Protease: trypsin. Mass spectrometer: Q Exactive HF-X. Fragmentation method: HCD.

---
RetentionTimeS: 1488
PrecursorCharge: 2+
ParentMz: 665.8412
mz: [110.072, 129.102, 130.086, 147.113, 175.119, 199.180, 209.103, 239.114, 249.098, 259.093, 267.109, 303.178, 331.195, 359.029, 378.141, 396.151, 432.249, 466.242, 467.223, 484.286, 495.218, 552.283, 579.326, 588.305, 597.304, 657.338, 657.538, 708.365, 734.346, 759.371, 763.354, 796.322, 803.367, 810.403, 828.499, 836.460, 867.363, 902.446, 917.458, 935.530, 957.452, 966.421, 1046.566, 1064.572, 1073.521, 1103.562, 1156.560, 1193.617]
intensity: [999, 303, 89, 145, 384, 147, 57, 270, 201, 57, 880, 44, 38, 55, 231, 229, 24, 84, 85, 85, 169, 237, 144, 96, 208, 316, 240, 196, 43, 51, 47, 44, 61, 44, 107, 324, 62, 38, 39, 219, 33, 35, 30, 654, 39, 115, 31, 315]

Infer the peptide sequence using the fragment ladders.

For the precursor at m/z 665.8412 in charge state 2+, the neutral mass is 1329.668 Da.

y series, reading in from the C-terminus, initial value water plus a proton (19.018):
y1 175.119: +156.101 = R
y2 303.178: +128.059 = Q
y3 466.242: +163.064 = Y
y4 579.326: +113.084 = L/I
y5 708.365: +129.039 = E
y6 836.460: +128.095 = K
y7 935.530: +99.070 = V
y8 1064.572: +129.042 = E
y9 1193.617: +129.045 = E
How far from the last y ion to MH+? 137.06 = H

In the b series, reading runs from the N-terminus and begins at a proton (1.007):
b2 267.109: +266.102 = a gap that may be E + H (this step gives no order)
b3 396.151: +129.042 = E
b4 495.218: +99.067 = V
b ion 1156.560: +661.342 = residues left unassigned
Spacing between the final b ion and MH+ minus water: 156.10 = R

HEEVKELYQR is the matched peptide, and its calculated mass is 1329.668 Da. The steps do not tell L from I, so the letters chosen there are not shown by the ladders.

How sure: firm
Peaks accounted for: 175.119 is y(1), 303.178 is y(2), 466.242 is y(3), 579.326 is y(4), 708.365 is y(5), 836.460 is y(6), 935.530 is y(7), 1064.572 is y(8), 1193.617 is y(9), 597.304 is y(9)++, 267.109 is b(2), 396.151 is b(3), 495.218 is b(4), 1156.560 is b(9), 1046.566 is y(8)-H2O, 588.305 is y(9)-H2O++, 249.098 is b(2)-H2O, 378.141 is b(3)-H2O, 734.346 is b(6)-H2O, 239.114 is a(2), 467.223 is a(4), 259.093 is internal EE, 110.072 is imm H